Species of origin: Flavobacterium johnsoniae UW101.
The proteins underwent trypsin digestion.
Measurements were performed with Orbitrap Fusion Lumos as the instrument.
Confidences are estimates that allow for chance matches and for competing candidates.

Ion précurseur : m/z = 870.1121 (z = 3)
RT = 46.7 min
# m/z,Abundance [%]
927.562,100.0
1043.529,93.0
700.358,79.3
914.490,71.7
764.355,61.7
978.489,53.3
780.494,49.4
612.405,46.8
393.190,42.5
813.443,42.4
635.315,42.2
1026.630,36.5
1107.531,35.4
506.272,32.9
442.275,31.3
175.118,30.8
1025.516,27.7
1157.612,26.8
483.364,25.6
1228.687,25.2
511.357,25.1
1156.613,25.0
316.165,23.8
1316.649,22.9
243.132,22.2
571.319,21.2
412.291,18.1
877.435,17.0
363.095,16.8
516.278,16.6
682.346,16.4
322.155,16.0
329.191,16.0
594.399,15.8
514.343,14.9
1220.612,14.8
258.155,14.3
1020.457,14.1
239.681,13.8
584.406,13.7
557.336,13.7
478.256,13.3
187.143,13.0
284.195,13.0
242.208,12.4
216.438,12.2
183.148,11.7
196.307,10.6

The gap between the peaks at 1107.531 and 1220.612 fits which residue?
The spacing comes out at 113.081. That corresponds to leucine or isoleucine (L/I), residue mass 113.084.

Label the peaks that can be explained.
m/z 175.118: y1 +R
m/z 322.155: y2 +M[Oxidation]
m/z 393.190: y3 +A
m/z 506.272: y4 +I
m/z 635.315: y5 +E
m/z 764.355: y6 +E
m/z 877.435: y7 +L
m/z 978.489: y8 +T
m/z 1107.531: y9 +E
m/z 1220.612: y10 +L
m/z 412.291: b4
m/z 511.357: b5 +V
m/z 612.405: b6 +T
m/z 780.494: b8 +PA
m/z 927.562: b9 +F
m/z 1026.630: b10 +V
m/z 557.336: b11++ +S
m/z 1228.687: b12 +D
m/z 258.155: y2-CH4SO
m/z 329.191: y3-CH4SO
m/z 442.275: y4-CH4SO
m/z 571.319: y5-CH4SO
m/z 700.358: y6-CH4SO
m/z 813.443: y7-CH4SO
m/z 914.490: y8-CH4SO
m/z 1043.529: y9-CH4SO
m/z 1156.613: y10-CH4SO
m/z 1316.649: y11-CH4SO
m/z 594.399: b6-H2O
m/z 483.364: a5
m/z 584.406: a6
m/z 243.132: int(LE)
m/z 284.195: int(LAV)
m/z 316.165: int(PAF)
m/z 363.095: int(SDC[Carbamidomethyl])
m/z 1157.612: y10-CH4SO iso1

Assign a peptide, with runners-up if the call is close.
{"KLAVVTPAFVSDC[Carbamidomethyl]LETLEEIAM[Oxidation]R": "99%"}

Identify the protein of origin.
Ferrochelatase (hemH, A5FLE0), residues 277 to 299.